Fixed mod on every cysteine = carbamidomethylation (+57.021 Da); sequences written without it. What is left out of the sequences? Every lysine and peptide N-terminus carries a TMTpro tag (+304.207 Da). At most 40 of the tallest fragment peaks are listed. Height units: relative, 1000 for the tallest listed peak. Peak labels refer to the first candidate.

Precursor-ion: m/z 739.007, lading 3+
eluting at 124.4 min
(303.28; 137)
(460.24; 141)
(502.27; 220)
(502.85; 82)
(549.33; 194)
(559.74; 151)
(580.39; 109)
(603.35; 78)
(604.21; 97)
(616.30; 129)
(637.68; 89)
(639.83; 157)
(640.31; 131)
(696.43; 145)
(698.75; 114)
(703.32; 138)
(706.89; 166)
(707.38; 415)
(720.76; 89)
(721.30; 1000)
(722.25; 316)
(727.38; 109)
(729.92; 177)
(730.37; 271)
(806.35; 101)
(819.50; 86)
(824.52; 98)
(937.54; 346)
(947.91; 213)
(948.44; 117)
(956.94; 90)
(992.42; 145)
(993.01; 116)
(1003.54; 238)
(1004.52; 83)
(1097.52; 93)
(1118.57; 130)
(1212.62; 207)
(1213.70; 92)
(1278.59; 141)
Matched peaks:
y3: 303.28
y6: 603.35
y8: 819.50
y10: 1003.54
y10^2: 502.27
y11: 1118.57
y11^2: 559.74
y12: 1278.59
y12^2: 639.83
y13^2: 696.43
b5: 824.52
b6: 937.54
b7: 1097.52
b7^2: 549.33
b8: 1212.62
b10^2: 698.75
b15^2: 956.94
b16^2: 992.42
y10 M+1: 1004.52
b8 M+1: 1213.70
ID: SEESSICDPSSENSVAGR
Confidence in the match: 0.90
Could also be: none
Modified residues: only the fixed ones | Intensity explained: 42% | Backbone bonds with an ion: 8 of 17 | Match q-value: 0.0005 | Source protein: Ligand-dependent nuclear receptor corepressor-like protein (LCORL, Q8N3X6) | Location: 243-260 | Neutral mass: 2213.999 Da

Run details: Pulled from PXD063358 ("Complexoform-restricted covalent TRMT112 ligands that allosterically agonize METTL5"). Derived from Homo sapiens. Recorded for this sample: strain: Ramos; material: cells; extract: streptavidin enrichment of probe-labelled proteins (protein-directed ABPP); method: TMT multiplex, MS3, Orbitrap; multiplexed conditions: DMSO or competitors FWG-1A, FWG-1B, FWG-2A, FWG-2B (50 µM, 3 h) followed by alkyne probes FWG-3A, FWG-3B, FWG-4A, FWG-4B (10 µM, 1 h); fraction: 02. For digestion, trypsin was used. Fragmented by CID. Fragments were measured at unit resolution, so match them within 0.5 m/z.